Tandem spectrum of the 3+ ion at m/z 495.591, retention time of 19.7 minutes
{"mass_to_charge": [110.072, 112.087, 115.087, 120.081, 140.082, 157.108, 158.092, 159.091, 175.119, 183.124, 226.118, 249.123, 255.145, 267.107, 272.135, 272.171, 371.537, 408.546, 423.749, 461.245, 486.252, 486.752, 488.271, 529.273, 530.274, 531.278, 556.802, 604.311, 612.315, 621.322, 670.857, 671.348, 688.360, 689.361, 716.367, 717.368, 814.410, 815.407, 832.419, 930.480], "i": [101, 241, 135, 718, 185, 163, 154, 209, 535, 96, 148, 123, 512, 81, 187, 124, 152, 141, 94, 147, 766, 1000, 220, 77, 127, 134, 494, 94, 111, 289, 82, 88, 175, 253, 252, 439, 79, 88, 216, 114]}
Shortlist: {"GSVEHEISFRPAR": 0.99}
Mods: none
Formula: C64H101N21O20
Theoretical neutral mass: 1483.7532 Da
Share of listed intensity explained: 36%
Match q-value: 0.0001
Residues the ladder does not order: G1-S2, I7-A12
Explained peaks: 110.072 [imm. H], 112.087 [imm. R-17], 120.081 [imm. F], 157.108 [y1-18], 158.092 [y1-17], 175.119 [y1], 226.118 [b3-18], 423.749 [y7^2+], 488.271 [y8^2+], 556.802 [y9^2+], 612.315 [y10-18^2+], 621.322 [y10^2+], 670.857 [y11^2+]

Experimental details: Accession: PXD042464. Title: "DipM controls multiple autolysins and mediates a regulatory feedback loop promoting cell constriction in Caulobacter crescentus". Sample source (organism): Caulobacter vibrioides. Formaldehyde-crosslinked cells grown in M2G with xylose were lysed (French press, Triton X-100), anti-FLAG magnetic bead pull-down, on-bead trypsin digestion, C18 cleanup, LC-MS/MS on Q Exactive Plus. Recorded for this sample: strain: NA1000 derivative; material: cells; extract: anti-FLAG co-immunoprecipitation after formaldehyde crosslinking. Proteolysis: trypsin. Instrument and fragmentation method: Q Exactive Plus, HCD.